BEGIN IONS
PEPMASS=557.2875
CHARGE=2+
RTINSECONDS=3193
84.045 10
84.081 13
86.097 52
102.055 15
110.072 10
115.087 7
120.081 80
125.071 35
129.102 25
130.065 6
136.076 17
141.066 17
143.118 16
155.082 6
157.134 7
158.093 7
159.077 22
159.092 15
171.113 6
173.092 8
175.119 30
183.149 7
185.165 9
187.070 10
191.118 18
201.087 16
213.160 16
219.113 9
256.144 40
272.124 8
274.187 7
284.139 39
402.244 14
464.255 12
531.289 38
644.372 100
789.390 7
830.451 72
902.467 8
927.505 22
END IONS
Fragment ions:
* 84.045 = imm. E-H2O
* 86.097 = imm. L/I
* 102.055 = imm. E
* 158.093 = y1-NH3
* 159.077 = a2
* 159.092 = imm. W
* 175.119 = y1
* 187.070 = b2
* 256.144 = internal-PW-CO
* 274.187 = y2
* 284.139 = internal-PW
* 402.244 = y3
* 464.255 = y7++
* 531.289 = y4
* 644.372 = y5
* 830.451 = y6
* 927.505 = y7
Putative peptide: GEPWLEQVR (0.99)
Elemental formula: C50H76N14O15 | Calculated monoisotopic mass: 1112.5615 Da | Explained intensity: 59% | Cleavages seen: 7 of 8 | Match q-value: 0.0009 | Order not fixed by the main ion series: G1-E2

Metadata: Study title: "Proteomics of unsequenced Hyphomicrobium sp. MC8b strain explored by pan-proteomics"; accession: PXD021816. Biological source: Hyphomicrobium sp. MC8b. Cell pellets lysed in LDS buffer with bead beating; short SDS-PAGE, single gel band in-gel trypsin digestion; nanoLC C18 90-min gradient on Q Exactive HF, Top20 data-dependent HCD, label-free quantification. Conditions of this sample: strain: MC8b; material: cells; medium: mineral minimal medium; time: exponential phase; genome: PRJEB40967. Protease used: trypsin. The data come from Q Exactive HF.